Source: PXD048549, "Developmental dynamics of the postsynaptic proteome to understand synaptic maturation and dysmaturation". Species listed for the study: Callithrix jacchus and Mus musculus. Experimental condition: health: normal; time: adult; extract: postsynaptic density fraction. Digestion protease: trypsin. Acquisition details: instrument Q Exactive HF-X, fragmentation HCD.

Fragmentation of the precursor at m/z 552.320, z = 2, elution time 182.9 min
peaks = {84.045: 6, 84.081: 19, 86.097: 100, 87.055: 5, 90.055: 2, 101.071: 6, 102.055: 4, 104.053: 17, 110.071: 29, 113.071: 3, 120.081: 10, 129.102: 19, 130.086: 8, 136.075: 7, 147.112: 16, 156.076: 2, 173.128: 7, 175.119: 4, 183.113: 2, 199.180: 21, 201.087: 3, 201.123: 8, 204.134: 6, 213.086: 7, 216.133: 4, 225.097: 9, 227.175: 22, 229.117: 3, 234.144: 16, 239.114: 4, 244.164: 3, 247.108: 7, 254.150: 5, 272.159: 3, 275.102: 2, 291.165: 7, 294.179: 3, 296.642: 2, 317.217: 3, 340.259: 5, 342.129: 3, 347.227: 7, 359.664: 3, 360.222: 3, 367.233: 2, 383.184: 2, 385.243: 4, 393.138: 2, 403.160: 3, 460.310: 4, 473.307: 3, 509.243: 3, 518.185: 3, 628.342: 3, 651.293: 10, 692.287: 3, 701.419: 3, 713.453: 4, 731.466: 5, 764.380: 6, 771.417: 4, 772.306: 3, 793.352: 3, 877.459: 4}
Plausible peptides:
  LLLLGTSN(+0.98)SGK [0.90]
Modifications: deamidation on N8; Elemental formula: C48H86N12O17; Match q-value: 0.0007; Order not fixed by the main ion series: G5-N8
What each peak is: 84.08 -> K-NH3 immonium, 86.10 -> L/I immonium, 129.10 -> y1-H2O, 130.09 -> y1-NH3, 147.11 -> y1, 199.18 -> a2, 204.13 -> y2, 227.18 -> b2, 254.15 -> int. LGT-H2O, 272.16 -> int. LGT, 291.17 -> y3, 340.26 -> b3, 385.24 -> int. LLGT, 651.29 -> y7, 764.38 -> y8, 877.46 -> y9